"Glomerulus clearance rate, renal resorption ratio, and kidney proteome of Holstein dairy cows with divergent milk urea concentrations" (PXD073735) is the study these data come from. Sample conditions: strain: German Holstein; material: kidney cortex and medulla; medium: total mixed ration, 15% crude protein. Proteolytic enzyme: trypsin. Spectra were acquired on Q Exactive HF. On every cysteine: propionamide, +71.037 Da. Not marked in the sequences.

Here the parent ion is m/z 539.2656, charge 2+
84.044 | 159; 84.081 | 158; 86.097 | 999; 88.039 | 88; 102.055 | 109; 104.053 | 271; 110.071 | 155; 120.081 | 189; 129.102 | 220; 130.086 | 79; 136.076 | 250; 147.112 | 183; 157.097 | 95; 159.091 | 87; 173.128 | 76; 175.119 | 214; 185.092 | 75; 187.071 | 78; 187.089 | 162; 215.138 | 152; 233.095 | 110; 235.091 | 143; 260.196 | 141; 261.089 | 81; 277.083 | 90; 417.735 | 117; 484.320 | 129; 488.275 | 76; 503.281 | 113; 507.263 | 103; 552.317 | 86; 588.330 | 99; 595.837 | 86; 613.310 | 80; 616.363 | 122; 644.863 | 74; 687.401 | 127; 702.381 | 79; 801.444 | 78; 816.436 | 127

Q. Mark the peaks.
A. [(147.112, "y1 +K"), (260.196, "y2 +L"), (503.281, "y4 +DQ"), (616.363, "y5 +L"), (687.401, "y6 +A"), (801.444, "y7 +N"), (277.083, "b2 +M[+15.9949]E"), (129.102, "y1-H2O"), (130.086, "y1-NH3"), (507.263, "precursor-CH4SO++"), (84.044, "immonium E-H2O"), (84.081, "immonium K-NH3"), (86.097, "immonium L/I"), (88.039, "immonium D"), (102.055, "immonium E"), (104.053, "immonium M")]

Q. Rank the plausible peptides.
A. M[+15.9949]ENALDQLK
P(correct): 99%

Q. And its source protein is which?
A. Transaldolase (TALDO1, Q2TBL6), residues 11 to 19.

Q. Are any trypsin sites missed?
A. The peptide contains none.

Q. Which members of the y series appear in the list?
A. y1, y2, y4, y5, y6 and y7.

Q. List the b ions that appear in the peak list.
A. b2.